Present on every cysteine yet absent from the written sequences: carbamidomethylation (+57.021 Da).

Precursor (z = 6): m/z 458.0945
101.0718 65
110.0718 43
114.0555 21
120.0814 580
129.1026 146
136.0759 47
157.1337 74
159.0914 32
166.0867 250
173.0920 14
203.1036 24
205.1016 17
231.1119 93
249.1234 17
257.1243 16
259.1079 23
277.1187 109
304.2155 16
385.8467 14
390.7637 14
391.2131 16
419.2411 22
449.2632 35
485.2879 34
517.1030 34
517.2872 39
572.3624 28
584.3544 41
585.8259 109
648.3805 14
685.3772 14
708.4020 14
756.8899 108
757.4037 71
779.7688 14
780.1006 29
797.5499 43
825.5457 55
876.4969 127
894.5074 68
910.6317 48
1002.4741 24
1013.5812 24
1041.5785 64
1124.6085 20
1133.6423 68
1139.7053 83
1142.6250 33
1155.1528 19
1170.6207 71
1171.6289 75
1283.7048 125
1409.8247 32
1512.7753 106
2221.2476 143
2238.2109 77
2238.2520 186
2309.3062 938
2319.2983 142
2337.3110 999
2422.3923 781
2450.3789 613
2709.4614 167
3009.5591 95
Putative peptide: AIKRCKHFELGGDKKRKGQVIQF (90%)
Mods: only the fixed ones
Chemical formula: C122H203N39O31S
Bonds covered: 9 of 22
From protein: Large ribosomal subunit protein eL42 (Rpl36a, P83882)
Residues: 84-106
Taxon: Mus musculus
Observed mass: 2742.523 Da
Order not fixed by the main ion series: A1-H7, G11-D13, K14-Q19
Peaks accounted for: 101.0718 (Imm-Q), 110.0718 (Imm-H), 120.0814 (Imm-F), 157.1337 (a(2)), 166.0867 (y(1)), 277.1187 (y(2)-NH3), 756.8899 (b(13)^2), 779.7688 (b(20)^3), 780.1006 (b(20)^3 iso1), 876.4969 (b(7)-H2O), 894.5074 (b(7)), 1013.5812 (a(8)), 1041.5785 (b(8)), 1142.6250 (a(9)), 1170.6207 (b(9)), 1171.6289 (b(9) iso1), 1283.7048 (b(10)), 1512.7753 (b(13)), 2238.2520 (b(19)), 2309.3062 (a(20)), 2319.2983 (b(20)-H2O), 2337.3110 (b(20)), 2422.3923 (a(21)), 2450.3789 (b(21))

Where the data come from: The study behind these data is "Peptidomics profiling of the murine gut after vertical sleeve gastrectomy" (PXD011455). Sample from Mus musculus. Sample details: extract: 80% acetonitrile supernatant, HLB solid phase extraction, reduced and alkylated peptides. There was no protease digestion in this experiment. Measurements were performed with Q Exactive as the instrument.